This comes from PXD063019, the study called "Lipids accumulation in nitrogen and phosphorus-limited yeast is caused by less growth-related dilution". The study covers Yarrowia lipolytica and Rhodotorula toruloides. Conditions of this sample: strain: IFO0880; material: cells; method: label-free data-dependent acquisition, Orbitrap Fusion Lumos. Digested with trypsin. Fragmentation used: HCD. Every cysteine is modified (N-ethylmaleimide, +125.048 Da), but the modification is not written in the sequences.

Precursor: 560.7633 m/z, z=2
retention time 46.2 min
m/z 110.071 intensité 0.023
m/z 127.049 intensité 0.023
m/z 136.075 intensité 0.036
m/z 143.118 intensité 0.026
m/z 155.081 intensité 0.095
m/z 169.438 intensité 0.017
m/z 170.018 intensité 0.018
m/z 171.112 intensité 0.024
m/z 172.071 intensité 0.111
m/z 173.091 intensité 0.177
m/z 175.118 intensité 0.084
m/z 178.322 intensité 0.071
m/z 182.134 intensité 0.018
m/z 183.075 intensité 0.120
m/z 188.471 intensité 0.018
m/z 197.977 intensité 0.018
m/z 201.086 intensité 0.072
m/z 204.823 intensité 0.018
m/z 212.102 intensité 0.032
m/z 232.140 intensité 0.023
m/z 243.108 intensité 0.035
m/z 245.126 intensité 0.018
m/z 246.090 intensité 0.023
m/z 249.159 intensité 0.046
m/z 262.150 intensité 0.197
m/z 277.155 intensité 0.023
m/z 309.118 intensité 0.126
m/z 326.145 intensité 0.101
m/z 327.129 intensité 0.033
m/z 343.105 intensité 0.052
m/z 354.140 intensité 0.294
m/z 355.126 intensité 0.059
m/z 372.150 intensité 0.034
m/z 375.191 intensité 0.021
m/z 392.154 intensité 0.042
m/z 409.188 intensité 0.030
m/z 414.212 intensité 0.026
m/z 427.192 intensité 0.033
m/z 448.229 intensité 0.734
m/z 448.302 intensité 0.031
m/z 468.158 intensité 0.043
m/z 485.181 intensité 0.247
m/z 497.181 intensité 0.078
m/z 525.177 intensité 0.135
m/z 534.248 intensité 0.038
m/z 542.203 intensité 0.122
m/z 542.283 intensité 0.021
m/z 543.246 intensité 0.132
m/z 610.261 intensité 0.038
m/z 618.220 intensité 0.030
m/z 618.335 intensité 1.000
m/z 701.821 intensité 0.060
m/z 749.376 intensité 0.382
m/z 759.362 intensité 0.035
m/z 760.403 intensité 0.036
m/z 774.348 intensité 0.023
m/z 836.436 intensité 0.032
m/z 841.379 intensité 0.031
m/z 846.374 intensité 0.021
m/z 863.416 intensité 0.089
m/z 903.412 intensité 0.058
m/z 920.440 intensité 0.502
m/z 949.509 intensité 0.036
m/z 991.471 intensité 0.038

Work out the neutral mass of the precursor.
M = (m/z − 1.00728) × 2 = 1119.512 Da.

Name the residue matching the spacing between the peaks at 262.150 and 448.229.
For a gap of 186.079, the match is tryptophan (W), with residue mass 186.079.

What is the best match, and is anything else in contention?
EAGNMGIWSR
Probability: 99%
Not ruled out: nothing close

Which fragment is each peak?
175.118: y1; 262.150: y2; 448.229: y3; 618.335: y5; 749.376: y6; 375.191: y6^2; 863.416: y7; 920.440: y8; 991.471: y9; 201.086: b2; 372.150: b4; 245.126: y2-NH3; 903.412: y8-NH3; 183.075: b2-H2O; 354.140: b4-H2O; 355.126: b4-NH3; 485.181: b5-H2O; 542.203: b6-H2O; 173.091: a2; 143.118: internal GI-CO; 171.112: internal GI; 172.071: internal GN; 243.108: internal AGN; 246.090: internal NM

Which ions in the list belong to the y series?
y1, y2, y3, y5, y6, y7, y8 and y9.

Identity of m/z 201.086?
mz=201.086; ion=b2; description=the first 2 residues (EA), charge 1+